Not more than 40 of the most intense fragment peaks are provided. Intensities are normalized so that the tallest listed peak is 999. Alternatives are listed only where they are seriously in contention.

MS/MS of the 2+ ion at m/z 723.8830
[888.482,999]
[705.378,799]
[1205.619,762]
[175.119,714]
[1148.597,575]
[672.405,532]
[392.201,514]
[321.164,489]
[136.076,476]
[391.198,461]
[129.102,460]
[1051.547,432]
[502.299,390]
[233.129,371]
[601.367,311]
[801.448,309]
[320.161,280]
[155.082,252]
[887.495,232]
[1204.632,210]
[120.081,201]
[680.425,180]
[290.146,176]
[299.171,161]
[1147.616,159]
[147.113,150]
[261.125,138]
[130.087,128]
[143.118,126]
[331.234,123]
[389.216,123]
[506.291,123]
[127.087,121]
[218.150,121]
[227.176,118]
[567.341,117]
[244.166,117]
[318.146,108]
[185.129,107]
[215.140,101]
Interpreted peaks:
int(GP-CO) 127.09
immonium Y 136.08
int(GP) 155.08
y1 175.12
int(AI) 185.13
int(PY-CO) 233.13
int(PY) 261.13
y2 290.15
b4 299.17
int(GPY) 318.15
y3 389.22
y4 502.30
y5 601.37
y6 672.41
y7 801.45
y8 888.48
y9 1051.55
y10 1148.60
y11 1205.62
First choice: GAIGPYSQ(deam)AVLVDR [99%]
Modified residues: deamidation on Q8
Formula: C64H103N17O21
Calculated mass: 1445.7514 Da
Error: +0.0 ppm
Intensity explained: 58%
Cleavages seen: 11 of 13
Observed mass: 1445.751 Da

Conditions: The biological material was derived from Homo sapiens. The sample: clinical group: histologically normal; time: fetal; material: liver; extract: basic reversed-phase peptide fractionation; method: basic reversed-phase fractionation, LTQ Orbitrap Elite; fraction: 05. MS/MS fragmentation: HCD.